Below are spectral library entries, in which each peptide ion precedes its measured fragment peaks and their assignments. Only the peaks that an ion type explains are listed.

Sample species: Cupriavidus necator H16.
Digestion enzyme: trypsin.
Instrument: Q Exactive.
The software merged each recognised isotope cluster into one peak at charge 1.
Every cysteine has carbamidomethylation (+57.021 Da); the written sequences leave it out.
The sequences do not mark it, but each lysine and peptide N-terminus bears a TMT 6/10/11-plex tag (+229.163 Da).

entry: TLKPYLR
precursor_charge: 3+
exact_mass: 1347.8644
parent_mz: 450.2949
peaks:
- [112.088, 42, "R-NH3 immonium"]
- [136.076, 26, "Y immonium"]
- [158.093, 56, "y1-NH3"]
- [175.120, 279, "y1"]
- [230.171, 234, "whole tag"]
- [271.177, 32, "y2-NH3"]
- [288.204, 21, "y2"]
- [331.220, 41, "b1"]
- [444.303, 27, "b2"]
- [531.295, 25, "y4-NH3"]
- [548.320, 69, "y4"]
- [773.567, 39, "a3"]
- [801.563, 281, "b3"]
- [905.581, 24, "y5"]
- [1018.663, 47, "y6"]
- [1033.684, 160, "a5"]
- [1061.679, 178, "b5"]
- [1146.770, 56, "a6"]
- [1174.764, 41, "b6"]
- [1348.876, 1000, "prec"]
Confidence in the match: secure, 99%